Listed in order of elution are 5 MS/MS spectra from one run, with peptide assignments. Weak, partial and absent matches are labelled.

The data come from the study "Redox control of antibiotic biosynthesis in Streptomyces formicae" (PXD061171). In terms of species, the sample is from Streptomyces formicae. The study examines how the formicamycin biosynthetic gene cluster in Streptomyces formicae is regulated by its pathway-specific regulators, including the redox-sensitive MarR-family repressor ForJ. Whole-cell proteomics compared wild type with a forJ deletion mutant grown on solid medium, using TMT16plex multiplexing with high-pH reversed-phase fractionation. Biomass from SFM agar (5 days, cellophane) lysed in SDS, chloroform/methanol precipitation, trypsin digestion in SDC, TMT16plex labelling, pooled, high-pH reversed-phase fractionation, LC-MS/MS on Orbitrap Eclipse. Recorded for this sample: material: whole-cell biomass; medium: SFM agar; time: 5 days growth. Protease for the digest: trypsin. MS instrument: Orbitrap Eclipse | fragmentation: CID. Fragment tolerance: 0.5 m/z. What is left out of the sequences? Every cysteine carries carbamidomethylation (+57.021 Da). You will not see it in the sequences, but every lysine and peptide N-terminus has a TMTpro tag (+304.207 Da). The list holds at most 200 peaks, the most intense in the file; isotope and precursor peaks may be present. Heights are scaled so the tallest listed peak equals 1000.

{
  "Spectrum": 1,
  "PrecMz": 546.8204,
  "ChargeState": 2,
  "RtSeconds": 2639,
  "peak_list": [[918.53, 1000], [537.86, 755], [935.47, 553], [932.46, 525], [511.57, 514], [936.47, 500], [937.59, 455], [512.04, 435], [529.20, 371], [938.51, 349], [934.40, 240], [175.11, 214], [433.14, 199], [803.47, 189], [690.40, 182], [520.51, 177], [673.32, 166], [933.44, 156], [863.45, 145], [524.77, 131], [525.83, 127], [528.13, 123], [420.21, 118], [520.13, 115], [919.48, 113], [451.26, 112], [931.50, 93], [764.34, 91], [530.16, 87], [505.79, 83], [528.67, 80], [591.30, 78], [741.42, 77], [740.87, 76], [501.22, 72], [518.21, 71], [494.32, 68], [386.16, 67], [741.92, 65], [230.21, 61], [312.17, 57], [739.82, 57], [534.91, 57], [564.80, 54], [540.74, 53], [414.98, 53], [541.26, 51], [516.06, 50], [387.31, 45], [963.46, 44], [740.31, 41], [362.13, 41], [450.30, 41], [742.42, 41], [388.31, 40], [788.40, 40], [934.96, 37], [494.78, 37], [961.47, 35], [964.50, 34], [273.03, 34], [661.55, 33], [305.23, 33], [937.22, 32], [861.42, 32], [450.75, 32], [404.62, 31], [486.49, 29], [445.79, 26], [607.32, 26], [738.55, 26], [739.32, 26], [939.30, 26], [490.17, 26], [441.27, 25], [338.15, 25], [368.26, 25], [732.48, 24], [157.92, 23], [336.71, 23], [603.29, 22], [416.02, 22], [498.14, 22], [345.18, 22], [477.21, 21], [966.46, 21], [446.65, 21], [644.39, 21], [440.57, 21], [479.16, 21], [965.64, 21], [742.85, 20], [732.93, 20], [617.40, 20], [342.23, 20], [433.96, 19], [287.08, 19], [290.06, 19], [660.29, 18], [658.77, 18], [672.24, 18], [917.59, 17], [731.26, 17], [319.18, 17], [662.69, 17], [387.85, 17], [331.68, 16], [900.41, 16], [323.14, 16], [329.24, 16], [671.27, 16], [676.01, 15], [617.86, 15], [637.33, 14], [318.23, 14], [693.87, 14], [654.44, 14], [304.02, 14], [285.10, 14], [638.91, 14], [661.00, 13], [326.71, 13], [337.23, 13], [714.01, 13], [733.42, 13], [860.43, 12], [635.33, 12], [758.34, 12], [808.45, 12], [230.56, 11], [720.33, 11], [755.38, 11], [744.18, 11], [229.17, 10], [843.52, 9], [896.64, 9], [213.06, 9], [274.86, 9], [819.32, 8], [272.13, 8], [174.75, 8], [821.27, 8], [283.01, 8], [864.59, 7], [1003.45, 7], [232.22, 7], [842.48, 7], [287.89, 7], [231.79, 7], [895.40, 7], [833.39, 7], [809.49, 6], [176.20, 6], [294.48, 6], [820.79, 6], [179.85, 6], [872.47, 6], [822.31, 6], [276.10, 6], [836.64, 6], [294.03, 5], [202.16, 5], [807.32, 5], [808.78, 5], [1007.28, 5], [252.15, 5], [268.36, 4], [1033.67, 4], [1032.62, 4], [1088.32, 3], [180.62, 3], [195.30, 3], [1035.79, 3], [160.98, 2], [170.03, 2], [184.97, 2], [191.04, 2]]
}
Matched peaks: [(918.53, "b6+"), (537.86, "p-H2O++"), (175.11, "y1+"), (803.47, "b5+"), (690.40, "b4+"), (673.32, "b4-NH3+"), (919.48, "b6+ isotope"), (591.30, "b3+"), (386.16, "y3-NH3+"), (362.13, "b1+"), (490.17, "b2+"), (603.29, "y5+")]
Best candidate: GQTVLDR (0.50) / other (0.50)

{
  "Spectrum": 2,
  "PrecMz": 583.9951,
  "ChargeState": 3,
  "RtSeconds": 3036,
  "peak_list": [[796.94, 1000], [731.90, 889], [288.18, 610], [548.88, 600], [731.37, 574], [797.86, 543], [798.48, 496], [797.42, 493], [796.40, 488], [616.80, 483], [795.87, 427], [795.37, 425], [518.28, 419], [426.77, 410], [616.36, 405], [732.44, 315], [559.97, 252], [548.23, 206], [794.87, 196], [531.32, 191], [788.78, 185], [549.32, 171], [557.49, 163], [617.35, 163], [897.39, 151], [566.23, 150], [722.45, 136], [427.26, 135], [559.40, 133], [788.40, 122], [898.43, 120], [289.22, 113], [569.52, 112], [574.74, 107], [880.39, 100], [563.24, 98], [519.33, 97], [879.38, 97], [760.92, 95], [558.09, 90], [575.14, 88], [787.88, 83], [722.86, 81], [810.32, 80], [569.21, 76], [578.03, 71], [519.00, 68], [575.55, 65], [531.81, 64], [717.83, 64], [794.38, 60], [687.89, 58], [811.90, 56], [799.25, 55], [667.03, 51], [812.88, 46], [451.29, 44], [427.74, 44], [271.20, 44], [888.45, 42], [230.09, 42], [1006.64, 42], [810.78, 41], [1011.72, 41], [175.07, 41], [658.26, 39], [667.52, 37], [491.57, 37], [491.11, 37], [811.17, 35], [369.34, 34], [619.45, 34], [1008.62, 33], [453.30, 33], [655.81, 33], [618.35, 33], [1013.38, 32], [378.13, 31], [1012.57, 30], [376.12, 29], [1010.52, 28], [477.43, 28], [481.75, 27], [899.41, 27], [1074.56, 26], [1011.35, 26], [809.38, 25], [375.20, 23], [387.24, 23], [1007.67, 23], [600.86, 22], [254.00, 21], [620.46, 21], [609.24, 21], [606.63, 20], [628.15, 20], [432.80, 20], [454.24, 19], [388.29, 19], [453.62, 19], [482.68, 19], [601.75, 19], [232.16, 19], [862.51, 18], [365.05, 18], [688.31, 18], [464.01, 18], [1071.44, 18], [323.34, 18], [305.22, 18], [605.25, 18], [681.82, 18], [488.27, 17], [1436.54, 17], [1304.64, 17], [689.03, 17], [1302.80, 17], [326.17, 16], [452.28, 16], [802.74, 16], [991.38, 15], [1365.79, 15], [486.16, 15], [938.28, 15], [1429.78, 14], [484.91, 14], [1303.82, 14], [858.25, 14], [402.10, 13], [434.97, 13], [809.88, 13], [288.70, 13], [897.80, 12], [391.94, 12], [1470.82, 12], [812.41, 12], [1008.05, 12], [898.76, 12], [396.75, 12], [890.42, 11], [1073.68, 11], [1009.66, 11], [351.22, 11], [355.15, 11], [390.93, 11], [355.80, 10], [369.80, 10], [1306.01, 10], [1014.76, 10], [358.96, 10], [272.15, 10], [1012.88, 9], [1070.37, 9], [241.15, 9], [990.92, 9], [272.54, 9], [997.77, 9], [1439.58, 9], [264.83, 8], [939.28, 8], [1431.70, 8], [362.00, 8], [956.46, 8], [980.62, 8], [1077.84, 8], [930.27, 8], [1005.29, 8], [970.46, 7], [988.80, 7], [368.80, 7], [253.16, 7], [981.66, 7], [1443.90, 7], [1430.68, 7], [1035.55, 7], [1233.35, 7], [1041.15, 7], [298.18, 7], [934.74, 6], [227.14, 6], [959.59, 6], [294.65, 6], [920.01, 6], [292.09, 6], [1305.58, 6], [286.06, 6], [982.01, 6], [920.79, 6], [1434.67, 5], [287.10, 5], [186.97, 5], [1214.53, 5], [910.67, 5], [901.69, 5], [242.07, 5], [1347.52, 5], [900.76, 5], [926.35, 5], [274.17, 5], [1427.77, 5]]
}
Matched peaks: no ion series assigned
Best candidate: unidentified

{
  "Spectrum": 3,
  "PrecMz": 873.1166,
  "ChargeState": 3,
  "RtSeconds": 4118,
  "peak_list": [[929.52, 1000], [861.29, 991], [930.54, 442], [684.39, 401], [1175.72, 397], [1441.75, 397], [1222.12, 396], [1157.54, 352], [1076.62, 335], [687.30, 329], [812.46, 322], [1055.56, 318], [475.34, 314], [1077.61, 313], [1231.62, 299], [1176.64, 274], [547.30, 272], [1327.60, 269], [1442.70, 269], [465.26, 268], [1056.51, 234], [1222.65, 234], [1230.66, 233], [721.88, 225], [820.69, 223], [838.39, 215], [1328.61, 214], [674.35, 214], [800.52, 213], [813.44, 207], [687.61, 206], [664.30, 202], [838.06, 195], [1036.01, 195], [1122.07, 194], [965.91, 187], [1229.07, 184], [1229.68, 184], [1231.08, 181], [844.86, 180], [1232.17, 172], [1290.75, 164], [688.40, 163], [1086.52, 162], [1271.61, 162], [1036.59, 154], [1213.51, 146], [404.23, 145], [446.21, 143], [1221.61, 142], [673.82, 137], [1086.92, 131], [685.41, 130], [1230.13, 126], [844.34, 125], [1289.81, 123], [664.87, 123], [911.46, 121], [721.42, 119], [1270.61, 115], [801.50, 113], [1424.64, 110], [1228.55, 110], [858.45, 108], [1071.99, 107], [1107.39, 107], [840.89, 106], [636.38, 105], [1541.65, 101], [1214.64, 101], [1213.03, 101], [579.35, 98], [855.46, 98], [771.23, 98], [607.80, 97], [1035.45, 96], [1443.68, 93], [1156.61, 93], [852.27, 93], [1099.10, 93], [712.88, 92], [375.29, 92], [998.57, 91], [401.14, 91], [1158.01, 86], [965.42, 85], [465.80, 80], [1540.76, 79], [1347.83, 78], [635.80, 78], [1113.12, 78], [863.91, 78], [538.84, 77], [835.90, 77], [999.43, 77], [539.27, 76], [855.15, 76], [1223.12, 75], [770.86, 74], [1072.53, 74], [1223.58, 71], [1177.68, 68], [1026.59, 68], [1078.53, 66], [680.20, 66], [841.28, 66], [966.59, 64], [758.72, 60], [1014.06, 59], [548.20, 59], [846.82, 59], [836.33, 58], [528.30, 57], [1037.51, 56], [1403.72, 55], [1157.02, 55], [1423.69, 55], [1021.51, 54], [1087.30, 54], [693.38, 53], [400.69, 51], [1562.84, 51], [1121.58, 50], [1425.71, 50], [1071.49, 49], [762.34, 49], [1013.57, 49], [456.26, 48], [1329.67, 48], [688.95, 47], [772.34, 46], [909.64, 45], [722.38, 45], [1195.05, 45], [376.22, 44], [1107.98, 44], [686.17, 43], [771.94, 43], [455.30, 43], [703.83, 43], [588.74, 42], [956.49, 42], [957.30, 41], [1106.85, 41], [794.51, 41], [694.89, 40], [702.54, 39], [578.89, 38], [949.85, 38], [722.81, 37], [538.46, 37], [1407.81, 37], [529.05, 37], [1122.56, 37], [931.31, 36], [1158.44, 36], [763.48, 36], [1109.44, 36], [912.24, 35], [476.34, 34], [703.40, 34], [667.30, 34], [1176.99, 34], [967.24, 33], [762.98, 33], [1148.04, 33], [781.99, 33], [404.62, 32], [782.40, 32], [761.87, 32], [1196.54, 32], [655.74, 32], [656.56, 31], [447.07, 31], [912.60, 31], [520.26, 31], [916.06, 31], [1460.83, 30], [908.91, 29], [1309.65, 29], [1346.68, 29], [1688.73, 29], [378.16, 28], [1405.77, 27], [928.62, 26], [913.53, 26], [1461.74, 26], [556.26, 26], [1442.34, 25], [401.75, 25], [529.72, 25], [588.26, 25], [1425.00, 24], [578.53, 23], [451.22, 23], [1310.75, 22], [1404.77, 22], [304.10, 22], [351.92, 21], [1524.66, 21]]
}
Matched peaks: no ion series assigned
Best candidate: none found

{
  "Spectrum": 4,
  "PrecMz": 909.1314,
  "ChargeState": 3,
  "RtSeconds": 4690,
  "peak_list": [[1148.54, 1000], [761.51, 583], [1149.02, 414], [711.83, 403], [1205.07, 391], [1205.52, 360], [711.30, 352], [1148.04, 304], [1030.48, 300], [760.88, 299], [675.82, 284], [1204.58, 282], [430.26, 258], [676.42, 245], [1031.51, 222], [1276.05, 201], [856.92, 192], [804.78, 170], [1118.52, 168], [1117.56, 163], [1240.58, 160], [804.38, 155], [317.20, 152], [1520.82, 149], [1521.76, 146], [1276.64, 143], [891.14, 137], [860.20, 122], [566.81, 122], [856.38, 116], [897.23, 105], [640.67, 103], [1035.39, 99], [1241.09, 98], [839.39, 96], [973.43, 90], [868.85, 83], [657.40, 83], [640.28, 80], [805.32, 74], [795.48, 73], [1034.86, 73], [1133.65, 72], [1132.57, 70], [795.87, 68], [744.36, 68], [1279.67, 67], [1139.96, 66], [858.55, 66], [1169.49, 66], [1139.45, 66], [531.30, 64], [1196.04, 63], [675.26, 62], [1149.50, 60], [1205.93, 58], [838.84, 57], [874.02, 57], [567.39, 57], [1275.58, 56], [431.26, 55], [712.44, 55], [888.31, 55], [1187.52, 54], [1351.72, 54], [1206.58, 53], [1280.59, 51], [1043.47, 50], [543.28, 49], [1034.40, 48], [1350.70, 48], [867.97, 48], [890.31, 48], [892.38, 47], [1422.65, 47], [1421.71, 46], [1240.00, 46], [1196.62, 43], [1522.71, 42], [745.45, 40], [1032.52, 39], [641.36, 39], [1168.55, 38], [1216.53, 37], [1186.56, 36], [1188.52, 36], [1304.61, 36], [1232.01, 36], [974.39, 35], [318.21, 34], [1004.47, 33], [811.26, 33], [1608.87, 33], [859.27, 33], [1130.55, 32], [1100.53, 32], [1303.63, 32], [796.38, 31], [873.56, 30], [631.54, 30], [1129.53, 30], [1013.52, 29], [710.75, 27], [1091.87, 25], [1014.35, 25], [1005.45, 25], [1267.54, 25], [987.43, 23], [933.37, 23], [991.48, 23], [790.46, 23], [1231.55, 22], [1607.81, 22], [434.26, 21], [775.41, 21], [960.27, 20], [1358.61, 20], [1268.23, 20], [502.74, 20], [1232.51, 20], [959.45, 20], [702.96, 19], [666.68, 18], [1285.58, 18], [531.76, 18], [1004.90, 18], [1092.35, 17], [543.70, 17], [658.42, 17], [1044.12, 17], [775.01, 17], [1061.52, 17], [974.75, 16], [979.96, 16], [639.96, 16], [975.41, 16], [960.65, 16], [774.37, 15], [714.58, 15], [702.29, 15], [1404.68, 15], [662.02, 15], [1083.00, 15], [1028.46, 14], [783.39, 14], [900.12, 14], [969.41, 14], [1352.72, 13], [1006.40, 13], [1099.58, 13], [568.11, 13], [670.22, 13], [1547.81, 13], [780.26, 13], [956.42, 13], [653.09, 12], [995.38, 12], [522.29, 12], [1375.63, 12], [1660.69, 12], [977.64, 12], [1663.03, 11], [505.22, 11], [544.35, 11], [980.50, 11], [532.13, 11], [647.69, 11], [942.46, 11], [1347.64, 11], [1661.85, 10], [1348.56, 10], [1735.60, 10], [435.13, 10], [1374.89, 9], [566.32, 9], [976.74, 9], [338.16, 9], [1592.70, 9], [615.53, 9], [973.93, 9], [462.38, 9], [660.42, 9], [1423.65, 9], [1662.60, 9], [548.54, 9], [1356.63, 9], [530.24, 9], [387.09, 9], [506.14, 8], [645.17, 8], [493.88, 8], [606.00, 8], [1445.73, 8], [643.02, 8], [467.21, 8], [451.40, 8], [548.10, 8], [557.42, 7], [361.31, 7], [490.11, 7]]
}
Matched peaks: no ion series assigned
Best candidate: no confident match

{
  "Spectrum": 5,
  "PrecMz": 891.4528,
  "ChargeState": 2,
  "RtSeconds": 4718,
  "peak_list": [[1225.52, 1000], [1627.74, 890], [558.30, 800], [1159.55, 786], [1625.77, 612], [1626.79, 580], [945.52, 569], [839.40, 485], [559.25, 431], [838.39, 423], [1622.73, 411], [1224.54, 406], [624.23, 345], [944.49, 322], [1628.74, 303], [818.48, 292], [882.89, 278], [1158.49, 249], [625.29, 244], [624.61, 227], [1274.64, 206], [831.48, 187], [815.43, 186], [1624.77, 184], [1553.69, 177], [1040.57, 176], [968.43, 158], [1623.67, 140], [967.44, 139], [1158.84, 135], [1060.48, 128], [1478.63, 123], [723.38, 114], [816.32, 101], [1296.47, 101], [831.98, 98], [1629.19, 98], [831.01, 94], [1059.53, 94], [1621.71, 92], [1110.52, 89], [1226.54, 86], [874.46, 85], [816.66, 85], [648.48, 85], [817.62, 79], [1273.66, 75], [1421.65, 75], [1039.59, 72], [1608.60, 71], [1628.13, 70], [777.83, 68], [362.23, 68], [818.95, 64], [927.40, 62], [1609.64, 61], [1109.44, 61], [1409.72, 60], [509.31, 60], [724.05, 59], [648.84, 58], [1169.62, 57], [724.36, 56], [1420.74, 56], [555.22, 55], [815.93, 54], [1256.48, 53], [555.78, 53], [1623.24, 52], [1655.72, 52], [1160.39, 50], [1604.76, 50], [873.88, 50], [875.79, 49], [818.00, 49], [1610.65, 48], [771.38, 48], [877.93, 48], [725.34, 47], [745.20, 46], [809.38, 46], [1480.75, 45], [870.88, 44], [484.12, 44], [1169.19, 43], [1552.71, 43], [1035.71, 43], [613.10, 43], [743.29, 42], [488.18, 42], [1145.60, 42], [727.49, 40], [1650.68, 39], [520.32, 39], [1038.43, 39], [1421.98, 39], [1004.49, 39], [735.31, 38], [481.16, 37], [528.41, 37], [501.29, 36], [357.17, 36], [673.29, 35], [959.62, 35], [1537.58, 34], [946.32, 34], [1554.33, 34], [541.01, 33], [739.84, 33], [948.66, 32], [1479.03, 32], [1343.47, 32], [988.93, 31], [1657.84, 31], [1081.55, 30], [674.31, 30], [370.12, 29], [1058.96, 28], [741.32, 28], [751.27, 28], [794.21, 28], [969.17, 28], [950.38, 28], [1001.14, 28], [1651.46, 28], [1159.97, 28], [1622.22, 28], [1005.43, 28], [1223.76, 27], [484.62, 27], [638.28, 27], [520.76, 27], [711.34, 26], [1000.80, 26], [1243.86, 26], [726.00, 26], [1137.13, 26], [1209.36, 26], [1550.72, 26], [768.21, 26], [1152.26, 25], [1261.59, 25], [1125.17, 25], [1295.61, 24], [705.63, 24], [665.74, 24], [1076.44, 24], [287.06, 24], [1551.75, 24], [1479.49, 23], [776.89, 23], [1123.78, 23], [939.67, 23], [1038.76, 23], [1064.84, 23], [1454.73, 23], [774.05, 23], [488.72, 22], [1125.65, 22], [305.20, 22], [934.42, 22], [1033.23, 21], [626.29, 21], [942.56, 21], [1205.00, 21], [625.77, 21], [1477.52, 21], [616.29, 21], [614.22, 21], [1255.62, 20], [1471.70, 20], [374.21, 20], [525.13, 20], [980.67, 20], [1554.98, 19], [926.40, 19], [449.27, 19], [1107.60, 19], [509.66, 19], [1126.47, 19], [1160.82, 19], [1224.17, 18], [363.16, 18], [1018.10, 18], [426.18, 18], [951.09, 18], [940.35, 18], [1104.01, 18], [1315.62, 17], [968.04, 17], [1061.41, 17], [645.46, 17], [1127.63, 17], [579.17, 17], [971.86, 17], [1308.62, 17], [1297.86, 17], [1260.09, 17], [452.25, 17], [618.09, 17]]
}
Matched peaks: no ion series assigned
Best candidate: unassigned